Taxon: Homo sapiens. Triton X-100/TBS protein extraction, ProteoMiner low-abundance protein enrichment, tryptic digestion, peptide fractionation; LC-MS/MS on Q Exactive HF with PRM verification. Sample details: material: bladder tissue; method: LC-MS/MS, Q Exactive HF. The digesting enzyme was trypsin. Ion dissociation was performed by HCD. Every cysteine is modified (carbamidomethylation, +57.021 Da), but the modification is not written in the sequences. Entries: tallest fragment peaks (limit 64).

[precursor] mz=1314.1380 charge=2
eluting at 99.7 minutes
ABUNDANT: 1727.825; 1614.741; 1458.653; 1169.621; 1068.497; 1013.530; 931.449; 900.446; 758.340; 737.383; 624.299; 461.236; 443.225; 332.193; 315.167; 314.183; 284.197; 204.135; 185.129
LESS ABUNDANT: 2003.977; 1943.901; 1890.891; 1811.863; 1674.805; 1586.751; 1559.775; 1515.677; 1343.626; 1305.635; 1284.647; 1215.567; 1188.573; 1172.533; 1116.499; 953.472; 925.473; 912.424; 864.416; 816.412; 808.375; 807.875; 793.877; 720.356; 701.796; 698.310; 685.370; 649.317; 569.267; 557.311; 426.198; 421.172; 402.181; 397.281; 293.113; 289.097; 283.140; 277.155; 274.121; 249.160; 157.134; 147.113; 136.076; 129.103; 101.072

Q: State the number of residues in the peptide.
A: Length: 22 residues.

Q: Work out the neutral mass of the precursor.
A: Result 2626.261 Da; calc: (m/z − 1.00728) × 2.

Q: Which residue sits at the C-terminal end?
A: Lysine [K].

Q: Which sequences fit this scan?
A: ALVLCQMHDFQDGVLYLYEQGK
Probability correct: 99%
Other contenders: none

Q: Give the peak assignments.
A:
| m/z | ion |
|---|---|
| 147.113 | y1 +K |
| 204.135 | y2 +G |
| 332.193 | y3 +Q |
| 461.236 | y4 +E |
| 624.299 | y5 +Y |
| 737.383 | y6 +L |
| 900.446 | y7 +Y |
| 1013.530 | y8 +L |
| 1169.621 | y10 +GV |
| 1284.647 | y11 +D |
| 1559.775 | y13 +FQ |
| 1674.805 | y14 +D |
| 1811.863 | y15 +H |
| 1172.533 | y19 2+ |
| 185.129 | b2 +AL |
| 284.197 | b3 +V |
| 397.281 | b4 +L |
| 557.311 | b5 +C |
| 685.370 | b6 +Q |
| 816.412 | b7 +M |
| 953.472 | b8 +H |
| 1068.497 | b9 +D |
| 1215.567 | b10 +F |
| 1343.626 | b11 +Q |
| 1458.653 | b12 +D |
| 1515.677 | b13 +G |
| 758.340 | b13 2+ |
| 1614.741 | b14 +V |
| 807.875 | b14 2+ |
| 1727.825 | b15 +L |
| 864.416 | b15 2+ |
| 1890.891 | b16 +Y |
| 2003.977 | b17 +L |
| 129.103 | y1-H2O |
| 314.183 | y3-H2O |
| 315.167 | y3-NH3 |
| 443.225 | y4-H2O |
| 720.356 | y6-NH3 |
| 157.134 | a2 |
| 925.473 | a8 |
| 1586.751 | a14 |
| 249.160 | LY-CO internal |
| 274.121 | LC internal |
| 277.155 | LY internal |
| 289.097 | CQ internal |
| 293.113 | YE internal |
| 402.181 | LCQ internal |
| 421.172 | YEQ internal |
| 101.072 | immonium Q |
| 136.076 | immonium Y |
| 808.375 | b14 2+ iso1 |

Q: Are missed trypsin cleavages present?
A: None.

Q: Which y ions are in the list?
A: y1, y2, y3, y4, y5, y6, y7, y8, y10, y11, y13, y14, y15 and y19.